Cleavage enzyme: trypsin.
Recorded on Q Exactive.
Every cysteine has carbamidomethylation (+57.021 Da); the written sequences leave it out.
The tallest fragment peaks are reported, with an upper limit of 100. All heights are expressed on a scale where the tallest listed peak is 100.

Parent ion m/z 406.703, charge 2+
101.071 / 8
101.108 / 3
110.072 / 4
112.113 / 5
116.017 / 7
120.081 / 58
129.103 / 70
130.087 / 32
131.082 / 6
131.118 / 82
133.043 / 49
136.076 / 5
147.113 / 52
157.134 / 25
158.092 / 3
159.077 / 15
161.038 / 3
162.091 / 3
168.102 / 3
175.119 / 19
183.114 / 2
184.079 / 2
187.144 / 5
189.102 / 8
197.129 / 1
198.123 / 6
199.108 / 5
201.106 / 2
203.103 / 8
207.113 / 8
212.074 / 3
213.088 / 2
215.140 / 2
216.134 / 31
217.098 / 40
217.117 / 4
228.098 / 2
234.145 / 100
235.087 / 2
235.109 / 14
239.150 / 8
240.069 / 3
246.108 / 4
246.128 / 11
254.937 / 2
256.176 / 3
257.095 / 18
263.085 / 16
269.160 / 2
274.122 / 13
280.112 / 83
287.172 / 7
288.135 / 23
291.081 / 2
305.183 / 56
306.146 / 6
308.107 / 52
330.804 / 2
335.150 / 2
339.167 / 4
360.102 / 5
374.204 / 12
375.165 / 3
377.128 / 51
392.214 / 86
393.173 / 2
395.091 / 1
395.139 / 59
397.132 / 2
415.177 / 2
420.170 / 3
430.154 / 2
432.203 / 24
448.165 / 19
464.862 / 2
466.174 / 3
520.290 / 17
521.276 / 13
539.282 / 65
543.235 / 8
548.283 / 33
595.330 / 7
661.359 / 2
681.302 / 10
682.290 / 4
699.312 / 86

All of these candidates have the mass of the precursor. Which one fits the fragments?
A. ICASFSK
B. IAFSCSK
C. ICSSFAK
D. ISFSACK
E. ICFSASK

Which one? E, ICFSASK. b and y ions with a match: 5 for A, 3 for B, 4 for C, 2 for D and 7 for E.

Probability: 0.99
Fragment matches: 101.11: imm K | 120.08: imm F | 129.10: y1-H2O | 130.09: y1-NH3 | 131.08: int SA-CO | 133.04: imm C(cam) | 147.11: y1 | 159.08: int SA | 207.11: int FS-CO | 216.13: y2-H2O | 217.10: int FS-H2O | 217.12: y2-NH3 | 228.10: int SAS-H2O | 234.15: y2 | 235.11: int FS | 246.11: int SAS | 246.13: a2 | 274.12: b2 | 280.11: int CF-CO | 287.17: y3-H2O | 288.14: int FSA-H2O | 305.18: y3 | 306.15: int FSA | 308.11: int CF | 374.20: y4-H2O | 377.13: int CFS-H2O | 392.21: y4 | 395.14: int CFS | 466.17: int CFSA | 521.28: y5-H2O | 539.28: y5 | 681.30: y6-H2O | 682.29: y6-NH3 | 699.31: y6